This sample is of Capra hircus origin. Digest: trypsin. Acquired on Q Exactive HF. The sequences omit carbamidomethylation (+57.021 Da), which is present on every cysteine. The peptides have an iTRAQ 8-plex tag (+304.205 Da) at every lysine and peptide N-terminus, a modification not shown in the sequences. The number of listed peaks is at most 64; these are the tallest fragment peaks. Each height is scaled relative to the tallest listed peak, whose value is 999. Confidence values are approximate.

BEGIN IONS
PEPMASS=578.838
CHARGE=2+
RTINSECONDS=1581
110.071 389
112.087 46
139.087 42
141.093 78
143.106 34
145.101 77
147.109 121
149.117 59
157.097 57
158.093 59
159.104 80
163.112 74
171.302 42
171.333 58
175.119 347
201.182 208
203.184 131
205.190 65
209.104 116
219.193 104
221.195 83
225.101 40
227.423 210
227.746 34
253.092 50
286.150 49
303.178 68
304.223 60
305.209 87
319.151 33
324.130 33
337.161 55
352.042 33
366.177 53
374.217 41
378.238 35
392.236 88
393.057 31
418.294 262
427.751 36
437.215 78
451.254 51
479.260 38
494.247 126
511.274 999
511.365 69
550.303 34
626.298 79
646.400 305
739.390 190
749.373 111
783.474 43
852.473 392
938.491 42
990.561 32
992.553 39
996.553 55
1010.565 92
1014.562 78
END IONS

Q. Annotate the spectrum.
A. 175.12 -> y1; 303.18 -> y2; 374.22 -> y3; 511.27 -> y4; 626.30 -> y5; 739.39 -> y6; 418.29 -> b1; 646.40 -> b3; 783.47 -> b4; 392.24 -> b4++; 427.75 -> b5++; 158.09 -> y1-NH3; 286.15 -> y2-NH3; 494.25 -> y4-NH3; 209.10 -> int HA; 253.09 -> int DH; 324.13 -> int DHA; 337.16 -> int HAQ; 366.18 -> int LDH; 437.22 -> int LDHA; 110.07 -> immonium H; 112.09 -> immonium R-NH3

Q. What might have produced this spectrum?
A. ILDHAQR (0.99)